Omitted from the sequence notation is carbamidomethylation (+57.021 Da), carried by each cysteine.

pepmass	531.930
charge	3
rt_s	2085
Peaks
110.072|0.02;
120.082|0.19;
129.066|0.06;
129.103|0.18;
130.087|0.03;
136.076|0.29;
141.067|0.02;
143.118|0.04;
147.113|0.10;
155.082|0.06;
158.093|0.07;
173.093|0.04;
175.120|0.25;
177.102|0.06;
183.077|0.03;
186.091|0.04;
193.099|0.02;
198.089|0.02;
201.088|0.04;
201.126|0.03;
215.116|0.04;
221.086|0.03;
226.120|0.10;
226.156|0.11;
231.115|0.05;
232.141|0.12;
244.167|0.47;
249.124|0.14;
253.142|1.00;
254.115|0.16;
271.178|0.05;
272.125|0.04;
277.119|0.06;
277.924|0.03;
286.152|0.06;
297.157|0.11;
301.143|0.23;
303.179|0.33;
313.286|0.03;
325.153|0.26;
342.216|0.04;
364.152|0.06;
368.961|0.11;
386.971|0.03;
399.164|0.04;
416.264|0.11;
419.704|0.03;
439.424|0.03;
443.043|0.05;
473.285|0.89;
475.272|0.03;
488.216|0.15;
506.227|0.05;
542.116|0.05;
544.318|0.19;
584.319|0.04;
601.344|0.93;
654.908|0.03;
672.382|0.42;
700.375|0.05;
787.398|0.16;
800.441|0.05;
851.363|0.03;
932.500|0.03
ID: EAAAYSSGGGAAGAGLAGR, 0.90
PTMs: none
Formula: C65H104N22O25
Theoretical neutral mass: 1592.7543 Da
Cleavages seen: 13 of 18
Protein: Transcription factor GATA-4 (GATA4, P43694)
Protein positions: 128-146
Organism: Homo sapiens
Residues the ladder does not order: E1-A2, A4-Y5, S6-G9
Explained peaks: int. GA (129.066), imm. Y (136.076), y1-NH3 (158.093), a2 (173.093), y1 (175.120), b2-H2O (183.077), b2 (201.088), y2-NH3 (215.116), y2 (232.141), b3-H2O (254.115), b3 (272.125), y3-NH3 (286.152), y3 (303.179), b4-H2O (325.153), y4 (416.264), y5 (473.285), b5-H2O (488.216), b5 (506.227), y6 (544.318), y7-NH3 (584.319), y7 (601.344), y8 (672.382), y10 (800.441), b10 (851.363)

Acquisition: Biological source: Homo sapiens. enzyme=trypsin. Fragmentation used: HCD.